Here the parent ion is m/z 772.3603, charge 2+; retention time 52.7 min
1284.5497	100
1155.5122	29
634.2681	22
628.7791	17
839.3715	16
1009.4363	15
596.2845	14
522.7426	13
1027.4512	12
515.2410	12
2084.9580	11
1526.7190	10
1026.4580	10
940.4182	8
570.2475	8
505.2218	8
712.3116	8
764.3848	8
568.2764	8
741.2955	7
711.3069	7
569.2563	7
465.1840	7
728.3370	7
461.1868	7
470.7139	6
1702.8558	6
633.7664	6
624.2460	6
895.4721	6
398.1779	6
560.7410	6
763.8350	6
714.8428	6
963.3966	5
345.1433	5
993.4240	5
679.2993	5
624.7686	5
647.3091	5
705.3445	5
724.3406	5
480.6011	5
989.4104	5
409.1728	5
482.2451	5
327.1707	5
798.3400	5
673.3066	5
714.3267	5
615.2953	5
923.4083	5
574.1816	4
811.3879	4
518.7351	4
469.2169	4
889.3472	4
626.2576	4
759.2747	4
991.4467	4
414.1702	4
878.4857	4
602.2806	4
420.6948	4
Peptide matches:
1) MLDHVDQTSQEVAA | very high
Molecular formula: C63H102N18O25S | Explained intensity: 48% | Bonds covered: 7 of 13 | Measured neutral mass: 1542.706 Da | Stretches of unproven order: M1-V5, V12-A14
Identified fragments: int DQT (345.1433); b8(2+) (470.7139); b9-H2O(2+) (505.2218); b10-H2O(2+) (569.2563); b5 (596.2845); b11-H2O(2+) (633.7664); b11-NH3(2+) (634.2681); y7 (705.3445); b6 (711.3069); precursor-NH3(2+) (763.8350); b7 (839.3715); b8 (940.4182); b9-H2O (1009.4363); b9 (1027.4512); b10 (1155.5122); b11 (1284.5497)

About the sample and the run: The sample was prepared from Schizosaccharomyces pombe 927. The study identifies translational activators (Cbp7, Cbp8) and partners controlling Cytb and Cox1 synthesis in fission yeast mitochondria. cMyc-tagged Cbp7, Mrh5 and Ppr4 were immunoprecipitated from mitochondrial extracts, with an untagged wild type as control, and co-purifying proteins were identified by LC-MS/MS. Conditions of this sample: material: mitochondria; extract: anti-cMyc immunoprecipitate. The protein sample was treated with trypsin for digestion. Acquired on timsTOF Pro.